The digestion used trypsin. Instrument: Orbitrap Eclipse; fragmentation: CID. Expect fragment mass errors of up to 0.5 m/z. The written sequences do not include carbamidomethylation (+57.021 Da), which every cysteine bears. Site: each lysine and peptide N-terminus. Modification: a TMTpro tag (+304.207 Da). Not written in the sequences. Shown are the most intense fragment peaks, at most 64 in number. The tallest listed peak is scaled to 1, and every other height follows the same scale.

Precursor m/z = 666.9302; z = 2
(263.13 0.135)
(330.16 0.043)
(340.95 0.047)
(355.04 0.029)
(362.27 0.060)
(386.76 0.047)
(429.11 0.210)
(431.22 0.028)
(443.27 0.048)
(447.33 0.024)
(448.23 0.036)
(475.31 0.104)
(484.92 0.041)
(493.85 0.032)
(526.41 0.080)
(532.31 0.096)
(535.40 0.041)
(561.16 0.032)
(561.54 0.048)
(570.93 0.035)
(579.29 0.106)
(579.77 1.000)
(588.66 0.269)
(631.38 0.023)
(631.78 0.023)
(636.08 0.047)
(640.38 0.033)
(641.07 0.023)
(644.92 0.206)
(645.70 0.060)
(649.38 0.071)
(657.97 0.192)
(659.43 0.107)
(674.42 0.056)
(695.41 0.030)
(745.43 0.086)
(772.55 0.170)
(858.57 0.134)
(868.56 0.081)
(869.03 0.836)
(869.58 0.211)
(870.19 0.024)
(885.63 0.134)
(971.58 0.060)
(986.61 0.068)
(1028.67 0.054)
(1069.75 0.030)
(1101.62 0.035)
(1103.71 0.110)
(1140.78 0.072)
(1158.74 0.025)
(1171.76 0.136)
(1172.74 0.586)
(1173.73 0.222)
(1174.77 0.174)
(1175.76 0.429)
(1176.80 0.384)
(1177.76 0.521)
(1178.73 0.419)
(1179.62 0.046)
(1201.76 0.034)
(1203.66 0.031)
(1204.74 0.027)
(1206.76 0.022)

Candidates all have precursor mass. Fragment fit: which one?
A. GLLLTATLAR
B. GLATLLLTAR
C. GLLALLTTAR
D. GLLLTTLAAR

C: GLLALLTTAR. The b and y ion matches total 7 for A, 6 for B, 14 for C and 7 for D.

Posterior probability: 99%
Assignments:
y3-17	330.16
b1	362.27
y4-17	431.22
a2	447.33
y4	448.23
b2	475.31
a4	631.38
prec-18^2+	657.97
b4	659.43
y6	674.42
y7	745.43
b5	772.55
y8	858.57
b6	885.63
y9	971.58
b7	986.61
b8-18	1069.75
b9-18	1140.78
b9	1158.74